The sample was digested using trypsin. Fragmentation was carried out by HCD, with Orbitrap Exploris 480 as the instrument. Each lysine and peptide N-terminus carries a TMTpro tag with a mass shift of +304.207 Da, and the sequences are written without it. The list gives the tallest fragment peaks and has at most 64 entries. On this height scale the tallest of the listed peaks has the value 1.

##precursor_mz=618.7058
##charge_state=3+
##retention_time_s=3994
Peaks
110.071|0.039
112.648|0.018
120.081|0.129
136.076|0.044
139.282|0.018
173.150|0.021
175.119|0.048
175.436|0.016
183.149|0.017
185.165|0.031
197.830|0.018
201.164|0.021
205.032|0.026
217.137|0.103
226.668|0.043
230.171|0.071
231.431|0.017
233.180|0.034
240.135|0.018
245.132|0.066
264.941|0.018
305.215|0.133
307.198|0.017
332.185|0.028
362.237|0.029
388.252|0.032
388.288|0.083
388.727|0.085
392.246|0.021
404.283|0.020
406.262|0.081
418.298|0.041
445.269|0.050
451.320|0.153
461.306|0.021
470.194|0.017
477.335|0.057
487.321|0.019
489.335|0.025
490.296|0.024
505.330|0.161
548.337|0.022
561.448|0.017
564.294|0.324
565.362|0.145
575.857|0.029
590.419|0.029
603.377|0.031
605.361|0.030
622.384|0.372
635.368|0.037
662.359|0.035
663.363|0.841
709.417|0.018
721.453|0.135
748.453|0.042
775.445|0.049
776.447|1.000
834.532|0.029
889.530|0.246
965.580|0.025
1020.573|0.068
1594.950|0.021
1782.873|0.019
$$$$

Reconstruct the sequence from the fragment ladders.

Precursor record: m/z 618.7058 | charge 3+ | neutral mass 1853.096 Da.

y series, read from the C-terminus, beginning at water plus a proton (19.018):
y1 451.320: +432.302 = K(+304.21)
y2 565.362: +114.042 = N
y3 622.384: +57.022 = G
y4 721.453: +99.069 = V
y5 834.532: +113.079 = L/I
y6 965.580: +131.048 = M
Between the last y ion and the whole peptide (MH+): 888.52 = a gap of unknown composition

Stepping through the b ions from the N-terminus, beginning from a proton (1.007):
b1 362.237: +361.230 = G with the terminal +304.21
b3 564.294: +202.057 = a gap, perhaps D + S
b4 663.363: +99.069 = V
b5 776.447: +113.084 = L/I
b6 889.530: +113.083 = L/I
b7 1020.573: +131.043 = M

The steps fix G[202.057]VLLMLVGNK, where a mass stands for residues that they leave open. L is written for L/I.

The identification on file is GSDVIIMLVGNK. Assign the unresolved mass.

202.057: SD, 202.059 by calculation
The peptide's calculated mass is 1853.094 Da.

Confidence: very high
Fragment assignments:
ion	m/z
internal IM-CO	217.137
internal IM	245.132
cleaved tag	305.215
b1	362.237
y1	451.320
y2-NH3	548.337
b3	564.294
y2	565.362
y3-NH3	605.361
y3	622.384
a4	635.368
b4	663.363
y4	721.453
a5	748.453
b5	776.447
y5	834.532
b6	889.530
y6	965.580
b7	1020.573